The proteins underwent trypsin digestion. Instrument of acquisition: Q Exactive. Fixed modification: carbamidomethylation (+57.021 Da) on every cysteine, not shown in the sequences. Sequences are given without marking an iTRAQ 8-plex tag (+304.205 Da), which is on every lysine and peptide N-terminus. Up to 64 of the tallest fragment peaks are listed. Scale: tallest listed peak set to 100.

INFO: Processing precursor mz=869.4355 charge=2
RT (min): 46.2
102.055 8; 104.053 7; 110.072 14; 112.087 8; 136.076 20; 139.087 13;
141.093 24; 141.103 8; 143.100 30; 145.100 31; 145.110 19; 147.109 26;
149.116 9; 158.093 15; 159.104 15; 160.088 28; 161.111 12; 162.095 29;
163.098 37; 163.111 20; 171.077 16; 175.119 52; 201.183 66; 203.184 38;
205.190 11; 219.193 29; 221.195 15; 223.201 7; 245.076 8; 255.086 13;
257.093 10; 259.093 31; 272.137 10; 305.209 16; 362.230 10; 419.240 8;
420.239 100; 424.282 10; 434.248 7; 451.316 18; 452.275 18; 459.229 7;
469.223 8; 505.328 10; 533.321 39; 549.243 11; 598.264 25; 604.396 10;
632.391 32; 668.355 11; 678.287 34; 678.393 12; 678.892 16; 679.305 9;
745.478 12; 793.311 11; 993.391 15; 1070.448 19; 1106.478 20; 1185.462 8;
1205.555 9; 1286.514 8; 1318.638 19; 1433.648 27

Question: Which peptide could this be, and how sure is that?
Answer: {"DLVLAEDEEMNR": "firm, 99%"}

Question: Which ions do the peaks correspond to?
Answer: imm(E) 102.055, imm(M) 104.053, imm(R-NH3) 112.087, y1-NH3 158.093, y1 175.119, y2-NH3 272.137, b1 420.239, a2 505.328, b2 533.321, y4 549.243, a3 604.396, b3 632.391, y5 678.287, b4 745.478, y6 793.311, y8 993.391, y9 1106.478, y10 1205.555, y11 1318.638

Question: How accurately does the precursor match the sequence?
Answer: Theoretical m/z = 869.4352, thus error = +0.4 ppm.

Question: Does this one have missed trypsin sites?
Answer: None were missed.

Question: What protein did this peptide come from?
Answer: Guanine nucleotide-binding protein G(i) subunit alpha-3 (GNAI3, P08754), residues 231 to 242 (other genes whose proteins hold it: 2).